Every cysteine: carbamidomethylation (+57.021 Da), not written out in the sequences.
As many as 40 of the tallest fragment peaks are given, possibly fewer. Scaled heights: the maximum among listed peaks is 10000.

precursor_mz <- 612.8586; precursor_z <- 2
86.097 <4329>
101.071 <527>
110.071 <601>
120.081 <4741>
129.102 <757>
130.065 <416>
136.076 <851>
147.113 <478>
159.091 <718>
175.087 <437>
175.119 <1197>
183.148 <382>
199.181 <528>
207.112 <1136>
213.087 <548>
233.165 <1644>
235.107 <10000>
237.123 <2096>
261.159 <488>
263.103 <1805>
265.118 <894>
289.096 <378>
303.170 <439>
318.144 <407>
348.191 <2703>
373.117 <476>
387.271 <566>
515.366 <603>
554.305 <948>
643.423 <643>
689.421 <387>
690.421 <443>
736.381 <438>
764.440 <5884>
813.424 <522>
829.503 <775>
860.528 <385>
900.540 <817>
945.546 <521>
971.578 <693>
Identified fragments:
175.12 y1 +R
554.31 y5
764.44 y7 +PL
235.11 b2 +AY
348.19 b3 +L
207.11 a2
86.10 imm. L/I
101.07 imm. Q
136.08 imm. Y
Proposed peptide: AYLIPLPQPGR (confidence 98%)
Formula: C58H93N15O14; Error: +0.0 ppm; Explained intensity: 52%; Bonds covered: 5 of 10; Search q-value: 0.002; From protein: Microsomal glutathione S-transferase 1 (MGST1, B5G0B4); Protein positions: 120-130; Residues the ladder does not order: A1-Y2, P5-L6, P7-G10

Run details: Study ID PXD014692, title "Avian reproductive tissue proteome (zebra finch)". Organism(s): Taeniopygia guttata. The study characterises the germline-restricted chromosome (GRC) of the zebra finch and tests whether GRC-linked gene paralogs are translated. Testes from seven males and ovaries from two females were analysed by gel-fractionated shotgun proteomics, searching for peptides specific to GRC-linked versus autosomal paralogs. Sample details: run type: fraction series; extract: RIPA buffer protein extract, SDS-PAGE in-gel tryptic digest. Digestion enzyme: trypsin. Precursors were fragmented using HCD; instrument: Q Exactive.